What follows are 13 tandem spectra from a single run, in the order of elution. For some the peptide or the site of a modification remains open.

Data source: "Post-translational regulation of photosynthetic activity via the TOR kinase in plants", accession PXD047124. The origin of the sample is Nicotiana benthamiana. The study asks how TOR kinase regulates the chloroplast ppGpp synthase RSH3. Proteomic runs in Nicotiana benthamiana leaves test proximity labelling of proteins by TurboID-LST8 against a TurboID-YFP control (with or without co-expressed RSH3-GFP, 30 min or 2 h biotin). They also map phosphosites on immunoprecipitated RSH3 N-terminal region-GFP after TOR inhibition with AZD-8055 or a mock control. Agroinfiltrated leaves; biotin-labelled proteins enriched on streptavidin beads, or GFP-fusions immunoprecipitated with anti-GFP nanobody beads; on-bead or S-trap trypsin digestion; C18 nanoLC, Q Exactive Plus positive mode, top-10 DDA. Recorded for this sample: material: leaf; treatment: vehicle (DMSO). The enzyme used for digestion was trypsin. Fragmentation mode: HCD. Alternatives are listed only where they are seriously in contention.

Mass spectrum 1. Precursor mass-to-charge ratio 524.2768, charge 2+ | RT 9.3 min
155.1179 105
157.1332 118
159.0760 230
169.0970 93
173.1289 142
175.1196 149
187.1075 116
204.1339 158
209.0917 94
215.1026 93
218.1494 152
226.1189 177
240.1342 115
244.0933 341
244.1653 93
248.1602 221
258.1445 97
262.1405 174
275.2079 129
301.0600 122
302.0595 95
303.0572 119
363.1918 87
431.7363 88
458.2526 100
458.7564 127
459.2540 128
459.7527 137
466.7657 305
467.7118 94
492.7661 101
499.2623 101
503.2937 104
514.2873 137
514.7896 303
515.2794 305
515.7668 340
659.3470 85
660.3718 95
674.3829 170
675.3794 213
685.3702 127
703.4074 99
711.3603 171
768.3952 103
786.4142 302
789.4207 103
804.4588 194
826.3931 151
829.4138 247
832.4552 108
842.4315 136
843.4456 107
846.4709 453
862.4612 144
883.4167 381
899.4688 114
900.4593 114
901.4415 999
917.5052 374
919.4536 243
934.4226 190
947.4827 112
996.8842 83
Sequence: DQVRVSTDK
Posterior probability: 0.75
Ions assigned: y2 +DK (262.1405), y3 +T (363.1918), y7 (804.4588), y8^2+ +Q (466.7657), b2 +DQ (244.0933), b4 +VR (499.2623), b6 +VS (685.3702), b7 +T (786.4142), b8 +D (901.4415), y8-17^2+ (458.2526), b7-18 (768.3952), b8-18 (883.4167), precursor-18^2+ (515.2794), precursor-17^2+ (515.7668)

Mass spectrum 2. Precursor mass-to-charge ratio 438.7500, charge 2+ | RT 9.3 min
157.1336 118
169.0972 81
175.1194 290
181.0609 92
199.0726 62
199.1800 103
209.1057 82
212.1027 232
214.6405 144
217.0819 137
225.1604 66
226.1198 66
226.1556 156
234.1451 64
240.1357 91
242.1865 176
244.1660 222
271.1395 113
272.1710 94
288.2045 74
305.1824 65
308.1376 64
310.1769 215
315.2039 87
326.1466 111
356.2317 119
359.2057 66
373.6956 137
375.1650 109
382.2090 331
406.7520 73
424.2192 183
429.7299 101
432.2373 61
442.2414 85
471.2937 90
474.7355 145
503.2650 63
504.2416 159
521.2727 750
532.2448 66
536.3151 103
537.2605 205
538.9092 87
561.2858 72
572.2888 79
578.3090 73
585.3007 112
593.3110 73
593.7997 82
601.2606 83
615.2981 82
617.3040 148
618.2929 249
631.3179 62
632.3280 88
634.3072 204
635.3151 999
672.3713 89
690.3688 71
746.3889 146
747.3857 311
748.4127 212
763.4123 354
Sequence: IKNPNYK
Posterior probability: 0.90
Formula: C40H65N11O11 | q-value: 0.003
Ions assigned: y2 +YK (310.1769), y3 +N (424.2192), y4 +P (521.2727), y5 +N (635.3151), y6 +K (763.4123), y6^2+ (382.2090), b2 +IK (242.1865), b3 +N (356.2317), y4-18 (503.2650), y4-17 (504.2416), y5-17 (618.2929), y6-17 (746.3889), y6-17^2+ (373.6956), b2-17 (225.1604), internal NP (212.1027), internal NPN (326.1466), internal PNY (375.1650)

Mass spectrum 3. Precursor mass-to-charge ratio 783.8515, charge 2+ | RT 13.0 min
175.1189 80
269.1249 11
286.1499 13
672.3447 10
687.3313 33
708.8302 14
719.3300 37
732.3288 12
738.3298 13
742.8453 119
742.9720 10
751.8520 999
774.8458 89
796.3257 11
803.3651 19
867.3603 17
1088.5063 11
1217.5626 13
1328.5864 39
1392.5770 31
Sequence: unassigned

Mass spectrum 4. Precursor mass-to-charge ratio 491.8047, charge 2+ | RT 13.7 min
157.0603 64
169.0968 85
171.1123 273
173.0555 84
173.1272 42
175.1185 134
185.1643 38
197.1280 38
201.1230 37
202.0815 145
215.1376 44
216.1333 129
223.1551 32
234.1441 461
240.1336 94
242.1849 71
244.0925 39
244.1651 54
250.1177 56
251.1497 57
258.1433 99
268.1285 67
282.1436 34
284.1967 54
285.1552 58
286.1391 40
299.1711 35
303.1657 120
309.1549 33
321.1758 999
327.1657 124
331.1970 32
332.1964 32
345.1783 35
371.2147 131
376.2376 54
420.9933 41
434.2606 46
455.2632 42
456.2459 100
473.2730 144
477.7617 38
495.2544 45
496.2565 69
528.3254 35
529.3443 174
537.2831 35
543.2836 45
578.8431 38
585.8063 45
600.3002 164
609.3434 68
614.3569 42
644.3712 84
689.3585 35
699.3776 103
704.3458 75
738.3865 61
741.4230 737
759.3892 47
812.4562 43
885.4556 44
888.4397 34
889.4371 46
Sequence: LKPDAVAIR
Posterior probability: 0.55
Ions assigned: y1 +R (175.1185), y5 (529.3443), y6 +D (644.3712), y7 +P (741.4230), y7^2+ (371.2147), b2 +LK (242.1849), internal VAI (284.1967), internal DAV (286.1391)

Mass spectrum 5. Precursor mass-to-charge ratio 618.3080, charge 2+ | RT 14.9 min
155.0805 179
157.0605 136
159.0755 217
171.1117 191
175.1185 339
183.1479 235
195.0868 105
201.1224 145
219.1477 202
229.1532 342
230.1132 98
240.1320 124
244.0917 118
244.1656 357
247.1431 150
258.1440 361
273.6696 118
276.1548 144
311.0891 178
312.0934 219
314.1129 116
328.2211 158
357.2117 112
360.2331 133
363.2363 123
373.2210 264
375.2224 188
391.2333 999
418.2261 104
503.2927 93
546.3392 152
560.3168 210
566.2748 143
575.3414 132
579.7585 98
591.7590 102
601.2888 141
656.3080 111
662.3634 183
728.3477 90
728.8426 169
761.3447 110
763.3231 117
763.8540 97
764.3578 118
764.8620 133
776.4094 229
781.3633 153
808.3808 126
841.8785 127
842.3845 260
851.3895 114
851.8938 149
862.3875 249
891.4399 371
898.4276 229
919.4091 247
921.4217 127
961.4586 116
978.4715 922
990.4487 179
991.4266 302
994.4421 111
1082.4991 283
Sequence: SGLSDNSSIVEK
Posterior probability: 0.95
Formula: C50H86N14O22 | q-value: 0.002
Ions assigned: y2 +EK (276.1548), y3 +V (375.2224), y5 +SI (575.3414), y6 +S (662.3634), y7 +N (776.4094), y8 +D (891.4399), y9 +S (978.4715), b3 +SGL (258.1440), y3-18 (357.2117), y11-17^2+ (566.2748), b3-18 (240.1320)

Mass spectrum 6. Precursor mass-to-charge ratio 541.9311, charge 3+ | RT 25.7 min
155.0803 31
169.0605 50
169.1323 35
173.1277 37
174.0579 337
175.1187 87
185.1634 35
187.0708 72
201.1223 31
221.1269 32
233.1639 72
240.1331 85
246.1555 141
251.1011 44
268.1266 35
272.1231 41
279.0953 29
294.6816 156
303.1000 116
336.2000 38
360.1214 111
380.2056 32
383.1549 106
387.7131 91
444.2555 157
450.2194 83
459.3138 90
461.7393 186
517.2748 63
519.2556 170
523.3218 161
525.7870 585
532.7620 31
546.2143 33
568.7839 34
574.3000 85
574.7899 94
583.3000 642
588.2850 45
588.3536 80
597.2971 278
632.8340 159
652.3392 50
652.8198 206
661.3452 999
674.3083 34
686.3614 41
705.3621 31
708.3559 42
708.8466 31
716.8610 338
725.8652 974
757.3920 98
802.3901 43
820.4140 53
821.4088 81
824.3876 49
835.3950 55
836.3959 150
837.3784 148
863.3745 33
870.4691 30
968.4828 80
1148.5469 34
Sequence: [Acetyl]-MEGVDYLADERRK
Posterior probability: 0.99
Formula: C68H110N20O24S | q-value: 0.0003
Ions assigned: y3 +RRK (459.3138), y4 +E (588.3536), y4^2+ (294.6816), y6^2+ +AD (387.7131), y7^2+ +L (444.2555), y8^2+ +Y (525.7870), y9^2+ +D (583.3000), y10^2+ +V (632.8340), y11^2+ +G (661.3452), y12^2+ +E (725.8652), b1 +[Acetyl]-M (174.0579), b2 +E (303.1000), b3 +G (360.1214), y5-17 (686.3614), y6-17 (757.3920), y7-17 (870.4691), y8-17^2+ (517.2748), y9-18^2+ (574.3000), y9-17^2+ (574.7899), y11-18^2+ (652.3392), y12-18^2+ (716.8610), internal EG-18 (169.0605), internal EG (187.0708), internal DY-28 (251.1011), internal GVD (272.1231), internal DY (279.0953)

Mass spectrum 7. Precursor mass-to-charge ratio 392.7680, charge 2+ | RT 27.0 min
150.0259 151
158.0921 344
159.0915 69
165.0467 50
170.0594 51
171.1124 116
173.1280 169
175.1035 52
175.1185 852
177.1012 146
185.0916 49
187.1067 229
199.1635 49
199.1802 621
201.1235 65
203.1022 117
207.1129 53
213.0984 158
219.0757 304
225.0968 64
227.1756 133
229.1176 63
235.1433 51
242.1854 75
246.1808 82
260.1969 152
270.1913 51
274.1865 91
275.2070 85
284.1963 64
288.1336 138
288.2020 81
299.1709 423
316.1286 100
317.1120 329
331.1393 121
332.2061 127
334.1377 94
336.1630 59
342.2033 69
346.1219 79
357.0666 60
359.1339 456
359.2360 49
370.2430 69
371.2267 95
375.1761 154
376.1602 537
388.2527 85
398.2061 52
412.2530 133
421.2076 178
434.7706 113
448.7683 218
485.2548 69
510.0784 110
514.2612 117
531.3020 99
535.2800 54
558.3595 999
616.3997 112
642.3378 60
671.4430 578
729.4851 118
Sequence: LIGLQIK
Posterior probability: 0.35
Could also be: ILGLQLK, probability 0.35
Leucine and isoleucine cannot be told apart here.
Ions assigned for the leading candidate: y2 +IK (260.1969), y3 +Q (388.2527), y5 +GL (558.3595), y6 +I (671.4430), b2 +LI (227.1756), b3 +G (284.1963), y2-18 (242.1854), y3-18 (370.2430), y3-17 (371.2267), a2 (199.1802), internal GLQ (299.1709), internal IGLQ (412.2530)

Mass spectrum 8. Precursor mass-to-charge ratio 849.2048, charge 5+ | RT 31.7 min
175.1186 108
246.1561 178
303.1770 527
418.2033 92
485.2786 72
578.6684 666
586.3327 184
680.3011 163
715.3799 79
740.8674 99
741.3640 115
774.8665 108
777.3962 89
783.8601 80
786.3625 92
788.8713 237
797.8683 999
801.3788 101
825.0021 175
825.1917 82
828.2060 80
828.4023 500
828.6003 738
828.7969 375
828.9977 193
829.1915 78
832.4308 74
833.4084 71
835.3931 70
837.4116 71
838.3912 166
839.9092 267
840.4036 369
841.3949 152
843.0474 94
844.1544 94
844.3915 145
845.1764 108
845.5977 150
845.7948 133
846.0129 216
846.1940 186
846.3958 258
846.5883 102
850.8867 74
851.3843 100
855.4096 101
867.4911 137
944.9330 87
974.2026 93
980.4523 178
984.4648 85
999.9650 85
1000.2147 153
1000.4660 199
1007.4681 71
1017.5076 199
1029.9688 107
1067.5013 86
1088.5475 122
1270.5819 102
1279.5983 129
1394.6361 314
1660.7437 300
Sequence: unassigned

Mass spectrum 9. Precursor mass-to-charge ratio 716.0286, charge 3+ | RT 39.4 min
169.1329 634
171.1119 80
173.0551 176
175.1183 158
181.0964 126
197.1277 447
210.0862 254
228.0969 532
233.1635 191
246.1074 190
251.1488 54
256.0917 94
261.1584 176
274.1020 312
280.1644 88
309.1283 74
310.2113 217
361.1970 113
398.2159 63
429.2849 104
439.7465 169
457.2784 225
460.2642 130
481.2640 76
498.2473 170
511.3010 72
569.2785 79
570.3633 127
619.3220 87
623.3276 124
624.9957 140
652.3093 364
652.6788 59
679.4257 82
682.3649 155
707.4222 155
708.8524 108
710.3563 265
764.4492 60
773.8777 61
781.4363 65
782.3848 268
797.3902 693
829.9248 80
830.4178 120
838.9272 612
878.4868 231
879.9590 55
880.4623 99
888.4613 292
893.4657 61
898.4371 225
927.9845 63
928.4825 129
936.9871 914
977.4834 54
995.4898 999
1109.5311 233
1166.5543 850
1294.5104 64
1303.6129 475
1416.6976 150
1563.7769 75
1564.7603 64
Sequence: unidentified

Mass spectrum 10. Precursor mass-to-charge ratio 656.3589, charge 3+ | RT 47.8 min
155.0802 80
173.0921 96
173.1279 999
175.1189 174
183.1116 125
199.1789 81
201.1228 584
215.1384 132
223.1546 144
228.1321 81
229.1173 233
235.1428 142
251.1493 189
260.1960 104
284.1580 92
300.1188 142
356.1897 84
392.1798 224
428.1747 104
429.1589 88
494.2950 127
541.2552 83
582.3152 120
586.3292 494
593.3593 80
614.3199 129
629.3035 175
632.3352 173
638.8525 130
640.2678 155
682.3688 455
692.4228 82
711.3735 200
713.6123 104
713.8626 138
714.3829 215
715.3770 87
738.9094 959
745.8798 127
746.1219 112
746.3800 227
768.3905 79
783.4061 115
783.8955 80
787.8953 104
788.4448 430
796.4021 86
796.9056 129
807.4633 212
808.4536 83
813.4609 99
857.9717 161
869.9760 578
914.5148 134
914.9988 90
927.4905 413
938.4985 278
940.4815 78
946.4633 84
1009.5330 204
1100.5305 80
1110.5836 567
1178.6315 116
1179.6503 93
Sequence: LDYVLSLTVENFLERR
Posterior probability: 0.99
Formula: C89H143N23O27 | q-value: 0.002
Ions assigned: y1 +R (175.1189), y9^2+ (582.3152), y10^2+ +L (638.8525), y11^2+ +S (682.3688), y12^2+ +L (738.9094), y13^2+ +V (788.4448), y14^2+ +Y (869.9760), y15^2+ +D (927.4905), b2 +LD (229.1173), b3 +Y (392.1798), y7-17 (946.4633), a2 (201.1228)

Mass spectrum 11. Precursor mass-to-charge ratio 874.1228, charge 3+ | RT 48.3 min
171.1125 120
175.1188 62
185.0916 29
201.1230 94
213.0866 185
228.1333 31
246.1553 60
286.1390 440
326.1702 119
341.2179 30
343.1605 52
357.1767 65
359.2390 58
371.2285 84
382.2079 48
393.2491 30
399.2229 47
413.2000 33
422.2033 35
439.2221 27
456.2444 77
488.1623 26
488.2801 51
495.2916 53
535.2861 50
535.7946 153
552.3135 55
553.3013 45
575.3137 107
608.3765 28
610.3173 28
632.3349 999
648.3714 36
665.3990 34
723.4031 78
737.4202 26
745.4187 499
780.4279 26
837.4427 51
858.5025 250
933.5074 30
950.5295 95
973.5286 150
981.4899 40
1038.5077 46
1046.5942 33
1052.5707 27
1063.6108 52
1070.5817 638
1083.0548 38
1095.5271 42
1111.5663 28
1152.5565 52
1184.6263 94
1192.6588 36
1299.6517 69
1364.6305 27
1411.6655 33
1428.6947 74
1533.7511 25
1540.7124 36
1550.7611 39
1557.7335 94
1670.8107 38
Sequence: unidentified

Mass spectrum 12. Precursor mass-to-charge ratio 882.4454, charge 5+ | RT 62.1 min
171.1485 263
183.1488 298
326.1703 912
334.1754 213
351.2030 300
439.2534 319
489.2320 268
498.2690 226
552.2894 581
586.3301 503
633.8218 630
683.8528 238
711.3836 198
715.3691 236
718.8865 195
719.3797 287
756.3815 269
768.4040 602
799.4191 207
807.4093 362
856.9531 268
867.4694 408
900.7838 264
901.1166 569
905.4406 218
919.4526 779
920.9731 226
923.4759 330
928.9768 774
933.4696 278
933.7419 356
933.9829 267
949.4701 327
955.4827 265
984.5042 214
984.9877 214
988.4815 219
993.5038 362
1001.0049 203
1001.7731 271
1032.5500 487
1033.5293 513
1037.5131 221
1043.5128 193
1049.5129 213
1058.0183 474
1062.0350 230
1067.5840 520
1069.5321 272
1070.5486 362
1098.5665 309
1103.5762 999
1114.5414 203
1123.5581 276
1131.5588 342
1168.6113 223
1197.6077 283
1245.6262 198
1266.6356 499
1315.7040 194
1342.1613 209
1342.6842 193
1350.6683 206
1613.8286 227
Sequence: unknown

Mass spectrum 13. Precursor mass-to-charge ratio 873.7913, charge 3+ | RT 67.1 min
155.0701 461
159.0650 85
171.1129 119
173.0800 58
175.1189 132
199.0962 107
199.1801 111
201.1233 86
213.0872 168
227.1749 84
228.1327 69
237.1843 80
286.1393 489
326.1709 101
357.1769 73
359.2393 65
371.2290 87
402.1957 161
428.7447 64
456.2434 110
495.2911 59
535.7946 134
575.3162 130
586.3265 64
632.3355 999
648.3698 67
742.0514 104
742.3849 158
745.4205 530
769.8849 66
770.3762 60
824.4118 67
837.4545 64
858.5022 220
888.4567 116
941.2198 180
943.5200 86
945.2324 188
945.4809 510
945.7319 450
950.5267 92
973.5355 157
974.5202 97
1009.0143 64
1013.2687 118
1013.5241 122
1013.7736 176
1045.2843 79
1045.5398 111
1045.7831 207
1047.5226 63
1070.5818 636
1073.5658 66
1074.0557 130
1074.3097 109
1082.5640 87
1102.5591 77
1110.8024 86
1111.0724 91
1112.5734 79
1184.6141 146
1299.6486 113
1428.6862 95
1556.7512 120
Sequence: no peptide assigned